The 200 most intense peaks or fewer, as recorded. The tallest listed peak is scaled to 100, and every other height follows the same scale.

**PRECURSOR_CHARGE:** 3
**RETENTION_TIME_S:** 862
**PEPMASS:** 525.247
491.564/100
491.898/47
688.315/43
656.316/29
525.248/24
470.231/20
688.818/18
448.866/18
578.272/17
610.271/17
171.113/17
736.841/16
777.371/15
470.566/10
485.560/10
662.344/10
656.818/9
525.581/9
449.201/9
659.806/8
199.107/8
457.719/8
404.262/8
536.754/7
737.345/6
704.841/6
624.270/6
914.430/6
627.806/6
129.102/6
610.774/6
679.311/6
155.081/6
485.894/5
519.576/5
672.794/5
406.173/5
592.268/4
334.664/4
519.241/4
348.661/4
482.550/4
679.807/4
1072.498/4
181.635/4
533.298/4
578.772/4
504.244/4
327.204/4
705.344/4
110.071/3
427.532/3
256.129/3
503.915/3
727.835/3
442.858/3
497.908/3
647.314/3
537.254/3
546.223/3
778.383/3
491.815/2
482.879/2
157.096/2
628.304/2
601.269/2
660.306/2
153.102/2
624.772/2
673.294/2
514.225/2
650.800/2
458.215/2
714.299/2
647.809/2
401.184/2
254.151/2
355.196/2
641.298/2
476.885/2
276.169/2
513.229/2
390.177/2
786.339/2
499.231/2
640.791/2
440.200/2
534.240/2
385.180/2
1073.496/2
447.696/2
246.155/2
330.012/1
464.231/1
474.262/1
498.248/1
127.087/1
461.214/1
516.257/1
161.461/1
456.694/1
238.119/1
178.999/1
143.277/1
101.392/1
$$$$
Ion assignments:
mz,ion
404.262,y3 +TRK
533.298,y4 +E
662.344,y5 +E
777.371,y6 +D
914.430,y7 +H
457.719,y7^2
1072.498,y9 +GT
536.754,y9^2
610.271,y10^2 +M(ox)
659.806,y11^2 +V
688.315,y12^2 +G
736.841,y13^2 +P
491.564,y13^3
199.107,b2 +TP
256.129,b3 +G
355.196,b4 +V
456.694,b9^2
129.102,y1-18
578.272,y10-64^2
601.269,y10-18^2
627.806,y11-64^2
650.800,y11-18^2
656.316,y12-64^2
679.311,y12-18^2
704.841,y13-64^2
727.835,y13-18^2
238.119,b3-18
390.177,b8-18^2
447.696,b9-18^2
171.113,a2
327.204,a4
503.915,precursor-64^3
519.241,precursor-18^3
525.248,precursor^3
254.151,int(PGV)
401.184,int(PGVM(ox))
110.071,immonium H
491.898,y13^3 13C
504.244,precursor-64^3 13C
519.576,precursor-18^3 13C
525.581,precursor^3 13C
537.254,y9^2 13C
578.772,y10-64^2 13C
610.774,y10^2 13C
628.304,y11-64^2 13C
656.818,y12-64^2 13C
660.306,y11^2 13C
679.807,y12-18^2 13C
688.818,y12^2 13C
705.344,y13-64^2 13C
737.345,y13^2 13C
1073.496,y9 13C
Suggested sequence: TPGVM(ox)GTHDEETRK 99%
Modifications: oxidation on M5
Formula: C63H104N20O25S
Calculated monoisotopic mass: 1572.7202 Da
Explained intensity: 74%
Backbone bonds with an ion: 10 of 13
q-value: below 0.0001
Measured neutral mass: 1572.719 Da
Order not shown by the fragments: G6-T7, T12-K14

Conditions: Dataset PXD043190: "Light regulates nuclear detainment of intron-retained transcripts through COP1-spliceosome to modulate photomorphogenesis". Sampled organism(s): Arabidopsis thaliana. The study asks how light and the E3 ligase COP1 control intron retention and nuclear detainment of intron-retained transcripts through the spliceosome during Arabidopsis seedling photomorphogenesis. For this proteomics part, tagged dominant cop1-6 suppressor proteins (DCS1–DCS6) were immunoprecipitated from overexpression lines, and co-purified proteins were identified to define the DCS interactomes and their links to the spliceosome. Sample conditions: genotype: DCS1 overexpression (YFP tag); treatment: immunoprecipitation bait DCS1 (YFP tag). Digestion: trypsin. These are HCD spectra acquired on Orbitrap Fusion.